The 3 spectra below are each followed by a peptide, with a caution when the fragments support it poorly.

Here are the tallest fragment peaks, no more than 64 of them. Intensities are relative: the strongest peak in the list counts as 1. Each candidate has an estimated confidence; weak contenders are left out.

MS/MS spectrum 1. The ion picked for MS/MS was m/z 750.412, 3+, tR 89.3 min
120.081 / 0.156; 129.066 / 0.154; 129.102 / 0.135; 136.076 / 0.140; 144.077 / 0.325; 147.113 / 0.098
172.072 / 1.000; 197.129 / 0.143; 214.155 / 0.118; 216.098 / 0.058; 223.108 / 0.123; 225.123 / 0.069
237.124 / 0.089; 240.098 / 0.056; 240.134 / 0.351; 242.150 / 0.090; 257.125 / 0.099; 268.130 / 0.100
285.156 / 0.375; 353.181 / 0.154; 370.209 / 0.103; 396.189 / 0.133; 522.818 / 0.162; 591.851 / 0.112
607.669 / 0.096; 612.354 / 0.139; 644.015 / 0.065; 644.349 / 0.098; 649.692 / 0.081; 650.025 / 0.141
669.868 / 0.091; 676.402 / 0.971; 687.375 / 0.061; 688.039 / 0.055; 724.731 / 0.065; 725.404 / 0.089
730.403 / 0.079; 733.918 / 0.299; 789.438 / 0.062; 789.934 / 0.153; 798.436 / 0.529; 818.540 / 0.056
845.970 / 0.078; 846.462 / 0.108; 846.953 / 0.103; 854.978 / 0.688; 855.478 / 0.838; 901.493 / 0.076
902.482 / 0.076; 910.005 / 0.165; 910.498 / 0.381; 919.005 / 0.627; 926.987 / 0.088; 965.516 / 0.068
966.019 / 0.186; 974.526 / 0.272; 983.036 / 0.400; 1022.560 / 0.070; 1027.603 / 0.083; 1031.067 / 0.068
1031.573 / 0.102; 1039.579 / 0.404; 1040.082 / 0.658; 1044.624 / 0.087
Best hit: [Carbamyl]-QLQQLEDGIHPEFLRRVK [very likely, 85%]
PTMs: carbamylation on the N-terminus
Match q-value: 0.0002
Source protein: Sin3 histone deacetylase corepressor complex component SDS3 isoform X1 (LOC113508796, A0A7E5X3A2)
Observed mass: 2248.214 Da
Order not fixed by the main ion series: G8-H10, P11-E12, F13-V17
Ion assignments:
ion	m/z
imm F	120.08
y1-H2O	129.10
a1	144.08
y1	147.11
b1	172.07
int. LQ-CO	214.16
int. LQ	242.15
int. QQ	257.13
b2-NH3	268.13
b2	285.16
int. LQQ	370.21
b3-NH3	396.19
y8^2+	522.82
y11^2+	676.40
y12-NH3^2+	725.40
y12^2+	733.92
y13-H2O^2+	789.44
y13^2+	798.44
y6	818.54
y14-H2O^2+	845.97
y14-NH3^2+	846.46
y14^2+	854.98
y14^2+ iso1	855.48
y15-H2O^2+	910.01
y15-NH3^2+	910.50
y15^2+	919.01
y16-NH3^2+	974.53
y16^2+	983.04
y8-NH3	1027.60
y17-NH3^2+	1031.07
y17-NH3^2+ iso1	1031.57
y17^2+	1039.58
y17^2+ iso1	1040.08
y8	1044.62

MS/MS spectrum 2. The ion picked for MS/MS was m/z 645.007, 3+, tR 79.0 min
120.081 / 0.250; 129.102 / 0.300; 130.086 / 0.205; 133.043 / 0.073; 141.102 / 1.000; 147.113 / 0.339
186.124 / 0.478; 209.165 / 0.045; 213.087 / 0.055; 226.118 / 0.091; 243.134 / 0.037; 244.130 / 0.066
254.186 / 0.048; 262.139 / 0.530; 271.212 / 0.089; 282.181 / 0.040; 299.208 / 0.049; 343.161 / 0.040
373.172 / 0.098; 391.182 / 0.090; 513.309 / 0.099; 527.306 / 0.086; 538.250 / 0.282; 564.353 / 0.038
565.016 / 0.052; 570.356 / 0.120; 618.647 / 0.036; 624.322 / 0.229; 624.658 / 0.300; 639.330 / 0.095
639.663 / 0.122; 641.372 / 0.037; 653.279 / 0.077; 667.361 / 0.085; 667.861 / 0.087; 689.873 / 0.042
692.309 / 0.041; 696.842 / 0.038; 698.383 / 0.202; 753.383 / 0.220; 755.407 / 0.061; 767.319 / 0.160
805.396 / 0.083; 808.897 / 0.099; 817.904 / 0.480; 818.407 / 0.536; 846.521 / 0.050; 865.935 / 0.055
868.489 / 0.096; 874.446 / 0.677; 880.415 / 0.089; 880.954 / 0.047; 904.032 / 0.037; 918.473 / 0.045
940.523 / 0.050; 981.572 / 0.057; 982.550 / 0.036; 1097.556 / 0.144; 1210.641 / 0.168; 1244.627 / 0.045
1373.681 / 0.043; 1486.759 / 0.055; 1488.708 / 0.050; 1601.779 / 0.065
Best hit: [Carbamidomethyl]-KIELRENLLNDFEDK [toss-up, 60%]; K[Carbamidomethyl]IELRENLLNDFEDK [long shot, 30%]
Source protein: Sin3 histone deacetylase corepressor complex component SDS3 isoform X1 (LOC113508796, A0A7E5X3A2)
Observed mass: 1931.999 Da
Ion assignments for the leading candidate:
ion	m/z
imm F	120.08
y1-H2O	129.10
y1-NH3	130.09
b2-H2O^2+	141.10
y1	147.11
b1	186.12
int. IE	243.13
y2-H2O	244.13
y2	262.14
a2	271.21
b2-NH3	282.18
b2	299.21
int. LND	343.16
y3-H2O	373.17
y3	391.18
b8^2+	527.31
y4	538.25
p-NH3^3+	639.33
p-NH3^3+ iso1	639.66
y5	653.28
b11-NH3^2+	689.87
y11^2+	696.84
b11^2+	698.38
y12^2+	753.38
y6	767.32
y13-H2O^2+	808.90
y13^2+	817.90
y13^2+ iso1	818.41
y14-NH3^2+	865.94
y14^2+	874.45
b7	940.52

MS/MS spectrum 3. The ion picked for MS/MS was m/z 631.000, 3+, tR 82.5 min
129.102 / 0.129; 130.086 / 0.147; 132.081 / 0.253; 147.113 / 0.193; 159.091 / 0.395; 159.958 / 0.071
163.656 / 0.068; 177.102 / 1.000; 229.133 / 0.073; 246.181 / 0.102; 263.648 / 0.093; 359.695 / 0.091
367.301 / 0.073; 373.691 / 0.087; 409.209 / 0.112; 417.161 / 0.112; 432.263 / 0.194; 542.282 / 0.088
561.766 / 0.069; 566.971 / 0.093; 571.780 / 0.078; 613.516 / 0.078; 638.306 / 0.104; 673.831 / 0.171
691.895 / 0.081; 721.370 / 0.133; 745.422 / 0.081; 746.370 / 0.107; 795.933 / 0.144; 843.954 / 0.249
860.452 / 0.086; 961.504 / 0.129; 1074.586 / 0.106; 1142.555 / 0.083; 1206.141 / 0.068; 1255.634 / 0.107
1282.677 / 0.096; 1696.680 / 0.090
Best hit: [Carbamidomethyl]-FPGHIHAITDEAIWVK [very likely, 85%]
PTMs: carbamidomethylation on the N-terminus
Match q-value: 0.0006
Source protein: Sin3 histone deacetylase corepressor complex component SDS3 isoform X1 (LOC113508796, A0A7E5X3A2)
Observed mass: 1889.978 Da
Order not fixed by the main ion series: P2-I5
Ion assignments:
ion	m/z
y1-H2O	129.10
y1-NH3	130.09
y1	147.11
imm W	159.09
a1	177.10
y2	246.18
b6^2+	373.69
b7^2+	409.21
int. TDEA	417.16
y3	432.26
int. PGHIH	542.28
b11^2+	638.31
b12^2+	673.83
b13-H2O^2+	721.37
y6	745.42
b6	746.37
y15^2+	843.95
y7	860.45
y8	961.50
y9	1074.59
y11	1282.68

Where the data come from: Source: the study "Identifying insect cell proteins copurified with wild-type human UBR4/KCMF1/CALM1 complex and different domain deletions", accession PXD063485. Species: Trichoplusia ni. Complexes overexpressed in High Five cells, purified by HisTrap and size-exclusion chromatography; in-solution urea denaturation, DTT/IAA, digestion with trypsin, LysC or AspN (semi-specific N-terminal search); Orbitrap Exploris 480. Recorded for this sample: strain: High Five cells; material: purified recombinant human UBR4/KCMF1/CALM1 complex with copurified insect proteins; extract: HisTrap affinity and size-exclusion purification. Digestion: trypsin. Data were collected with HCD fragmentation on Orbitrap Exploris 480.